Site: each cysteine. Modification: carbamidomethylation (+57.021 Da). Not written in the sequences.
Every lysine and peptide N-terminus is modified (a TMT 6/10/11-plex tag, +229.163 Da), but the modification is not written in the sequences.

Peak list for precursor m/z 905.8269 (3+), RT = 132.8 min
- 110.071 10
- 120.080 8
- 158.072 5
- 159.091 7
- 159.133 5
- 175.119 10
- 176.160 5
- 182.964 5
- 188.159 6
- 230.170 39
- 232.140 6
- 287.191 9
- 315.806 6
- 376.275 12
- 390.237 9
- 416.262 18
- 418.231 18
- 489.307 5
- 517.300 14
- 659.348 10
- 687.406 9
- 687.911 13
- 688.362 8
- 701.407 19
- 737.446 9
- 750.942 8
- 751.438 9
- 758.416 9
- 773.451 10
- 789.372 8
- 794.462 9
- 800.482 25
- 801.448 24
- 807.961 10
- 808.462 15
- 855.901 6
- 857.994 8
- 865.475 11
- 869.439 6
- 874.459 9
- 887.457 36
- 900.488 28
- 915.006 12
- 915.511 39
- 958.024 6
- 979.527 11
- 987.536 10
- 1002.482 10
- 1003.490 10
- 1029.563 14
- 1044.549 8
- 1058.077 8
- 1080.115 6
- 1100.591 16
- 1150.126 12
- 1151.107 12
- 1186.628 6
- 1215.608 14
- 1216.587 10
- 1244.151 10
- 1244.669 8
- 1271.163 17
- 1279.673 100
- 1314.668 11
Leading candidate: GMVNGLWGKVNVDEVGGEALGR
Reliability: 0.99
Cleavages seen: 17 of 21; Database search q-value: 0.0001; From protein: Globin A1 (GLNA1, M3WVZ4); Location: 10-31; Species: Felis catus; Residues the ladder does not order: N4-G5, G16-E18, A19-L20
Ion assignments:
m/z 175.119: y1
m/z 232.140: y2
m/z 416.262: y4
m/z 659.348: y7
m/z 758.416: y8
m/z 887.457: y9
m/z 1002.482: y10
m/z 1215.608: y12
m/z 1314.668: y13
m/z 958.024: y16^2+
m/z 287.191: b1
m/z 418.231: b2
m/z 517.300: b3
m/z 688.362: b5
m/z 801.448: b6
m/z 987.536: b7
m/z 1044.549: b8
m/z 701.407: b9^2+
m/z 750.942: b10^2+
m/z 807.961: b11^2+
m/z 915.006: b13^2+
m/z 979.527: b14^2+
m/z 869.439: y9-H2O
m/z 390.237: a2
m/z 489.307: a3
m/z 773.451: a6
m/z 159.091: immonium W
m/z 230.170: cleaved tag
m/z 751.438: b10^2+ isotope
m/z 808.462: b11^2+ isotope
m/z 1003.490: y10 isotope

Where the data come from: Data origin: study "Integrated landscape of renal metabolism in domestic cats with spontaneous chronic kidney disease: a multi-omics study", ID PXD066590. The sample under study is from Felis catus. Conditions of this sample: material: kidney medulla. Peptides were produced with trypsin as the protease. The mass spectrometer was Orbitrap Fusion Lumos.